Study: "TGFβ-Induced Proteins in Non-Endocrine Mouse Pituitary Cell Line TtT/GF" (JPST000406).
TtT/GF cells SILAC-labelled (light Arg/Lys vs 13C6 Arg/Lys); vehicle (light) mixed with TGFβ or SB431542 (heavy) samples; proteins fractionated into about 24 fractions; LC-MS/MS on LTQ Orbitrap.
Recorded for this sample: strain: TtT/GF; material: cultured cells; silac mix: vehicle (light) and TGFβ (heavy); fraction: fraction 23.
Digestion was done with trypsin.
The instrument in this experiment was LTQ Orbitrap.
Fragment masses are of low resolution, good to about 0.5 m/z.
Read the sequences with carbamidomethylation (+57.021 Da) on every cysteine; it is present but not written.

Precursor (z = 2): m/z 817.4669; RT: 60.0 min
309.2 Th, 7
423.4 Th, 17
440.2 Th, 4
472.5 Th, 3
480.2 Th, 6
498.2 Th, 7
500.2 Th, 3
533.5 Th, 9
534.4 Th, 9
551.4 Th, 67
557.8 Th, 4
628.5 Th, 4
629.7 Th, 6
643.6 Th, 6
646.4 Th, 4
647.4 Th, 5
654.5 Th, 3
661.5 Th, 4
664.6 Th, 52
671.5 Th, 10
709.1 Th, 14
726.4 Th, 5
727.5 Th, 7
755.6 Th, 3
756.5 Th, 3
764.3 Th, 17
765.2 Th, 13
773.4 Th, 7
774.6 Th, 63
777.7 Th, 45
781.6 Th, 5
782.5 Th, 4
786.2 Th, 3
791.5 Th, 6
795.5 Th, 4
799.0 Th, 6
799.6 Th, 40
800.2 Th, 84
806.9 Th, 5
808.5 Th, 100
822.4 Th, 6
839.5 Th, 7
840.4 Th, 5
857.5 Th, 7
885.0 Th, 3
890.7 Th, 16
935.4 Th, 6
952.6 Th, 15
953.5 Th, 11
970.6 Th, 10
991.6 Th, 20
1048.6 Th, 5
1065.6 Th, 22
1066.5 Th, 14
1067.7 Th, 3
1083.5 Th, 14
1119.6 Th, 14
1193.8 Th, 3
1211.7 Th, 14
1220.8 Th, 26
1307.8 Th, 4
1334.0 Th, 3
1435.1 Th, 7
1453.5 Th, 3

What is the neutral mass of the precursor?
(m/z − 1.00728) × 2 = 1632.919 Da.

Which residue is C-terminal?
Arginine, written R.

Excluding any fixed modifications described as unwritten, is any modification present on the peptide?
Yes. Reportable: a heavy SILAC label on R15.

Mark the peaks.
309.2: y3 +GAR[Label:13C(6)]
423.4: y4 +N
551.4: y5 +Q
664.6: y6 +I
777.7: y7 +L
890.7: y8 +L
991.6: y9 +T
1119.6: y10 +Q
1220.8: y11 +T
1334.0: y12 +L
1435.1: y13 +T
643.6: b6
857.5: b8 +TL
970.6: b9 +L
1083.5: b10 +I
1211.7: b11 +Q
533.5: y5-H2O
534.4: y5-NH3
646.4: y6-H2O
647.4: y6-NH3
709.1: y13-H2O++
498.2: b5-NH3
726.4: b7-H2O
727.5: b7-NH3
839.5: b8-H2O
952.6: b9-H2O
1065.6: b10-H2O
1193.8: b11-H2O
1307.8: b12-H2O
808.5: prec-H2O++
840.4: b8-H2O isotope
953.5: b9-H2O isotope
1066.5: b10-H2O isotope

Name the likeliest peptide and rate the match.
{"QATLTQTLLIQNGAR[Label:13C(6)]": 0.99}

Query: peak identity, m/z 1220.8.
Ion: y11. m/z: 1220.8. Corresponds to the last 11 residues (TQTLLIQNGAR), charge 1+.

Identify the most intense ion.
The peak at m/z 808.5 belongs to prec-H2O++, i.e. the whole peptide after loss of water.

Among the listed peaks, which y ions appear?
y3, y4, y5, y6, y7, y8, y9, y10, y11, y12 and y13.